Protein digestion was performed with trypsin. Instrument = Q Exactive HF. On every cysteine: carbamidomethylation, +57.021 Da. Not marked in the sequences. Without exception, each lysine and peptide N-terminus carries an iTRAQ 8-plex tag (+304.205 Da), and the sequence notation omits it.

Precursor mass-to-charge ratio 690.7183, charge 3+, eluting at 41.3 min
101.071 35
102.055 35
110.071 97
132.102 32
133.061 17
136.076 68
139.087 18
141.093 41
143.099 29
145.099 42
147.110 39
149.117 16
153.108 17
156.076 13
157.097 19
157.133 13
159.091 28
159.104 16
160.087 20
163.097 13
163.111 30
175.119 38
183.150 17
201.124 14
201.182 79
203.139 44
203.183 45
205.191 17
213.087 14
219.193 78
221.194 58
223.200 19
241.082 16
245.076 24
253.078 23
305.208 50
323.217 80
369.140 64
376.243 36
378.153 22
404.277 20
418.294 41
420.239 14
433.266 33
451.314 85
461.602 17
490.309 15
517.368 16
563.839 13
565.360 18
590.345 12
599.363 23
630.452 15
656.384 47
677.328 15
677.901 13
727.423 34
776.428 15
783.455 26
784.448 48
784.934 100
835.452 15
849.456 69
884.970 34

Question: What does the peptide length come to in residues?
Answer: The peptide has 14 residues.

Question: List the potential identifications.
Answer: KNQFANAADEAVAI
Confidence: firm, 99%

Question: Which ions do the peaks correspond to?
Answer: 132.102 -> y_1, 203.139 -> y_2, 490.309 -> b_3(2+), 563.839 -> b_4(2+), 599.363 -> b_5(2+), 656.384 -> b_6(2+), 727.423 -> b_8(2+), 784.934 -> b_9(2+), 849.456 -> b_10(2+), 884.970 -> b_11(2+), 776.428 -> b_9-NH3(2+), 101.071 -> imm. Q, 102.055 -> imm. E

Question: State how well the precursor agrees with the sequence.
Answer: Calculated m/z 690.7195 implies an error of -1.7 ppm.

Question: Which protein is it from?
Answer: superoxide dismutase (MnSOD2, S4VEU6), residues 29 to 42 (other genes whose proteins hold it: 6).